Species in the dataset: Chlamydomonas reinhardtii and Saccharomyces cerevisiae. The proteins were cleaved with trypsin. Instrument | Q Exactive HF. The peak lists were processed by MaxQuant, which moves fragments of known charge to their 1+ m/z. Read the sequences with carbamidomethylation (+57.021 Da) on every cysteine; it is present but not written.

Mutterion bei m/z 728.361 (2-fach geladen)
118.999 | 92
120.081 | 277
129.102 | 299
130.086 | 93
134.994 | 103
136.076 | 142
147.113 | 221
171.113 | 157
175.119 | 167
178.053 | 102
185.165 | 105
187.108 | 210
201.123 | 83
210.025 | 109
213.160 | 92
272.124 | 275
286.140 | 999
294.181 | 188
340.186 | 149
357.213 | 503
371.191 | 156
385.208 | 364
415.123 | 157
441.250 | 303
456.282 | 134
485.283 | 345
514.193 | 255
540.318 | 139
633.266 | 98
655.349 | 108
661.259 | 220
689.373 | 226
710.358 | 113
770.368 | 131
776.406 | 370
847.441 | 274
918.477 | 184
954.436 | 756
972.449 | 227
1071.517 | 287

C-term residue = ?
Lysine, symbol K.

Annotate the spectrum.
m/z 120.081: imm. F
m/z 129.102: y1-H2O
m/z 130.086: y1-NH3
m/z 147.113: y1
m/z 171.113: b2
m/z 272.124: internal-GDV
m/z 286.140: b3
m/z 294.181: y2
m/z 357.213: a4
m/z 371.191: internal-GDVV
m/z 385.208: b4
m/z 441.250: y3
m/z 540.318: y4
m/z 655.349: y5
m/z 770.368: y6
m/z 954.436: y7-H2O
m/z 972.449: y7
m/z 1071.517: y8

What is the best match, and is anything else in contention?
LGDVVW[Oxidation]DDVFFK [probable]

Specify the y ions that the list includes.
y1, y2, y3, y4, y5, y6, y7 and y8.

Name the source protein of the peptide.
1,3-beta-glucan synthase component FKS1 (FKS1, P38631, Saccharomyces cerevisiae), residues 426 to 437.

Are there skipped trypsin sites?
Zero missed sites.

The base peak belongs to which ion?
The peak at m/z 286.140 is the ion b3, which here means the first 3 residues (LGD), charge 1+.